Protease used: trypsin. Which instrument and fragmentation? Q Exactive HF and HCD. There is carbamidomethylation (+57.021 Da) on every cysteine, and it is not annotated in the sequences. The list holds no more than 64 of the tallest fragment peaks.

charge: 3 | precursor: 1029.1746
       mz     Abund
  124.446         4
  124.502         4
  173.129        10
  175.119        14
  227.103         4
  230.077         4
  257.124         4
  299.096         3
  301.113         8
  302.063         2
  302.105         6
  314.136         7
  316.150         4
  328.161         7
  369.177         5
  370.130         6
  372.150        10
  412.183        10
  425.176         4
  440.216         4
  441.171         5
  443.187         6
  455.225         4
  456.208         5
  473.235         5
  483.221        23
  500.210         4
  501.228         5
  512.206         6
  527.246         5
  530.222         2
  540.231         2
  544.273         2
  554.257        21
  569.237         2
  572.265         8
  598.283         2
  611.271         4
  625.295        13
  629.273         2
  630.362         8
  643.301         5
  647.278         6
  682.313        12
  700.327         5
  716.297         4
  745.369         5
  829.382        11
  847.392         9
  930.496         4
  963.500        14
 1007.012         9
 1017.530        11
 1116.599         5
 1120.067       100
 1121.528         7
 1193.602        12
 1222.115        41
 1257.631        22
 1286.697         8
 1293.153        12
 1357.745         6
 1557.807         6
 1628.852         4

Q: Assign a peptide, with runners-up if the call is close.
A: {"SIDGGAAAGFPESPEAAAEAGLVSGKDNIIDR": "very strong, 99%"}

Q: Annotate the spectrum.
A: {"1120.067": "y22++", "1222.115": "y24++", "483.221": "b6-H2O", "1257.631": "y25++", "554.257": "b7-H2O", "175.119": "y1", "963.500": "y19++", "625.295": "b8-H2O", "682.313": "b9-H2O", "1293.153": "y26++", "1193.602": "y23++", "1017.530": "y9", "829.382": "b10-H2O", "173.129": "a2", "412.183": "b5-H2O", "847.392": "b10", "1007.012": "y20++", "630.362": "y5", "572.265": "b7", "1286.697": "y12", "301.113": "internal DGGA", "314.136": "internal PES", "1357.745": "y13", "1557.807": "y15", "1116.599": "y10", "643.301": "b8", "501.228": "b6", "700.327": "b9", "369.177": "internal PEAA", "745.369": "y6", "473.235": "a6", "930.496": "y8", "227.103": "internal PE", "230.077": "internal DN", "257.124": "internal GGAA", "440.216": "internal PEAAA", "611.271": "internal PESPEA", "316.150": "b3", "1628.852": "y16", "544.273": "a7", "540.231": "internal PESPE"}